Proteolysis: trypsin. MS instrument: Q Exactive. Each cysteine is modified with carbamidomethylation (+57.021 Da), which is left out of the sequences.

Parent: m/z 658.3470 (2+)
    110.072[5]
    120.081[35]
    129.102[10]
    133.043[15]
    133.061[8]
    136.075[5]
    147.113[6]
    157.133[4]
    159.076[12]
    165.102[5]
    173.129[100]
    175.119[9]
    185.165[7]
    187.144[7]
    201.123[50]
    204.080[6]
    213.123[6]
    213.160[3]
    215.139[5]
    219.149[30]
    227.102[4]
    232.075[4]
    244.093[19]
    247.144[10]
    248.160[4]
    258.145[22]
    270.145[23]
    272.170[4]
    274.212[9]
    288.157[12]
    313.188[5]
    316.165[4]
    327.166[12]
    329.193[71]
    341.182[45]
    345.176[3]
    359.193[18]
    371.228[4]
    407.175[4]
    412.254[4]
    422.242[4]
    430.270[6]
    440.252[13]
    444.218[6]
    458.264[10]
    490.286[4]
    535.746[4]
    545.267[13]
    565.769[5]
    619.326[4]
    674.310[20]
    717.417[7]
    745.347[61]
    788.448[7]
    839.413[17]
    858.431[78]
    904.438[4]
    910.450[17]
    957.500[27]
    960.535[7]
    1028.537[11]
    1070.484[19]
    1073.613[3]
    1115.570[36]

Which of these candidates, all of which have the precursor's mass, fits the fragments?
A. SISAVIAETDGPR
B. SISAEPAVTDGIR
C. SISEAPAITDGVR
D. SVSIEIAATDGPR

Chosen: A (SISAVIAETDGPR). Looking at matched b and y ions, we get 15 for A, 7 for B, 5 for C and 5 for D.

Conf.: near certain
Annotation:
159.076,internal SA
173.129,a2
175.119,y1
185.165,internal VI-CO
201.123,b2
213.160,internal VI
258.145,internal SAV
270.145,b3-H2O
272.170,y2
288.157,b3
329.193,y3
341.182,b4-H2O
359.193,b4
371.228,internal ISAV
440.252,b5-H2O
444.218,y4
458.264,b5
545.267,y5
674.310,y6
745.347,y7
858.431,y8
957.500,y9
1028.537,y10
1115.570,y11
Likely co-fragmented peptide: VFCAGYEELTK (2+), giving y1 147.113, b2 247.144, y2 248.160, b3 407.175, y4 490.286, y5 619.326, y7 839.413, y8 910.450, y9 1070.484